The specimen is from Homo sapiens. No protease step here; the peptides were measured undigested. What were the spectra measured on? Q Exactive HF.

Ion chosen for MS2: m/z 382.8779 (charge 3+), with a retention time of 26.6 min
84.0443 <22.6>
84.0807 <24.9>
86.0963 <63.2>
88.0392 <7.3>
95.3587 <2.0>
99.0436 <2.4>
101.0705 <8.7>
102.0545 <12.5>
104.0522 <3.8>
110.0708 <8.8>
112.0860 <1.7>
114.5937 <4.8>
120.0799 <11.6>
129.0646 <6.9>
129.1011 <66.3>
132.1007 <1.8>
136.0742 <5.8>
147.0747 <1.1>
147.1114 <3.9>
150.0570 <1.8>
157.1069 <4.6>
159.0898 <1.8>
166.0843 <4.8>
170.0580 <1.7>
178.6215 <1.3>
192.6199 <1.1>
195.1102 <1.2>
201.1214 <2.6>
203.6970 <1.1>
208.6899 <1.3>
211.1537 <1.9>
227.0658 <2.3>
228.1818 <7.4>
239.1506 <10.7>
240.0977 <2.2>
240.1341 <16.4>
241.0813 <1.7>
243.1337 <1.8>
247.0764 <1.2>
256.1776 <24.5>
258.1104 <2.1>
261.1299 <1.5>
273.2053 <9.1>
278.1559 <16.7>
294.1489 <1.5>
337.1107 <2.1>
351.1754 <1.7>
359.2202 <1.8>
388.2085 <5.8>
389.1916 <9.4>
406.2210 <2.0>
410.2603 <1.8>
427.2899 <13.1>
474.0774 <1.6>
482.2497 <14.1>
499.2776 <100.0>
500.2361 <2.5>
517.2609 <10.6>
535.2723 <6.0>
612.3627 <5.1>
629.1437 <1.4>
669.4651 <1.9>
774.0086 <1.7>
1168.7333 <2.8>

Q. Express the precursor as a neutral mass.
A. It comes to 1145.612 Da, via (m/z − 1.00728) × 3.

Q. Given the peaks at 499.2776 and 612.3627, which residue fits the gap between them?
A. Subtraction gives 113.0851, which matches the residue mass of leucine or isoleucine (L/I) (113.0841).

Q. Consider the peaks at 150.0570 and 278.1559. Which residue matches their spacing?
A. The residue mass of lysine (K) is 128.0950, which matches the gap of 128.0989.

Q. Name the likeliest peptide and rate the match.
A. {"RVQDLEQKM": "firm, 99%"}

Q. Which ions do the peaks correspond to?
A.
  150.0570 y(1)
  278.1559 y(2)
  406.2210 y(3)
  535.2723 y(4)
  256.1776 b(2)
  192.6199 b(3)^2+
  499.2776 b(4)
  612.3627 b(5)
  261.1299 y(2)-NH3
  388.2085 y(3)-H2O
  389.1916 y(3)-NH3
  517.2609 y(4)-H2O
  239.1506 b(2)-NH3
  120.0799 b(2)-NH3^2+
  482.2497 b(4)-NH3
  228.1818 a(2)
  240.0977 int(EQ-H2O)
  243.1337 int(LE)
  258.1104 int(EQ)
  84.0443 imm. E-H2O
  84.0807 imm. K-NH3
  86.0963 imm. L/I
  88.0392 imm. D
  101.0705 imm. Q
  102.0545 imm. E
  104.0522 imm. M
  112.0860 imm. R-NH3

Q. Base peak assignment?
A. m/z 499.2776 is b(4): the first 4 residues (RVQD), charge 1+.

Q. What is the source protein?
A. Signal transducer and activator of transcription 3 (STAT3, P40763), residues 154 to 162.

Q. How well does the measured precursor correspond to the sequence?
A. From the calculated m/z, 382.8694, an error of +22.3 ppm follows.

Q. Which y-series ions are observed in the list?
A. y1, y2, y3 and y4.